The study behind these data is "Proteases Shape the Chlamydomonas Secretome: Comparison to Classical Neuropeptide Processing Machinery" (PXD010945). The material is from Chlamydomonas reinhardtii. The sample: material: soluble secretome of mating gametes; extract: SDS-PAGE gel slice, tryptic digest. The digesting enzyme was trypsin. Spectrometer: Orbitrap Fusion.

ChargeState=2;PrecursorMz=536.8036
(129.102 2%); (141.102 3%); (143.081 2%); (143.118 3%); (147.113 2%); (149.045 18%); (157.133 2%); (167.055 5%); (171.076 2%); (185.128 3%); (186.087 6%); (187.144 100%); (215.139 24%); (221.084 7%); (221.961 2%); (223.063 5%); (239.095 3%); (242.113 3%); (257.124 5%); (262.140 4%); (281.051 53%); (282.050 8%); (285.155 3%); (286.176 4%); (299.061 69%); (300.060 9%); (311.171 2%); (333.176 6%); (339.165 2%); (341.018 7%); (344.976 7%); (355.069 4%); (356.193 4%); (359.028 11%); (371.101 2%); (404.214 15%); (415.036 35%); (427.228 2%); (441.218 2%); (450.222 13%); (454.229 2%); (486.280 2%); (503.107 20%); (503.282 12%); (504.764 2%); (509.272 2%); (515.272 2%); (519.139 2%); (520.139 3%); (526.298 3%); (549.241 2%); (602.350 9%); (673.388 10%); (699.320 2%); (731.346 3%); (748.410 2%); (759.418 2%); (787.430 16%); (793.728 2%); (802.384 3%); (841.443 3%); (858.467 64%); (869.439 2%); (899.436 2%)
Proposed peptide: TIANAVVAADK, probability 0.99
PTMs: none | Formula: C46H81N13O16 | Precursor mass error: +0.2 ppm | Share of listed intensity explained: 48% | Bonds covered: 10 of 10 | Species: Chlamydomonas reinhardtii | Residues the ladder does not order: none
Peak labels: 129.102 [y1-H2O] | 143.081 [int AA] | 147.113 [y1] | 157.133 [int IA-CO] | 185.128 [int IA] | 186.087 [int AN] | 187.144 [a2] | 215.139 [b2] | 257.124 [int ANA] | 262.140 [y2] | 285.155 [int NAV] | 286.176 [b3] | 333.176 [y3] | 356.193 [int ANAV] | 404.214 [y4] | 454.229 [b5-NH3] | 486.280 [y10++] | 503.282 [y5] | 602.350 [y6] | 673.388 [y7] | 787.430 [y8] | 841.443 [y9-NH3] | 858.467 [y9]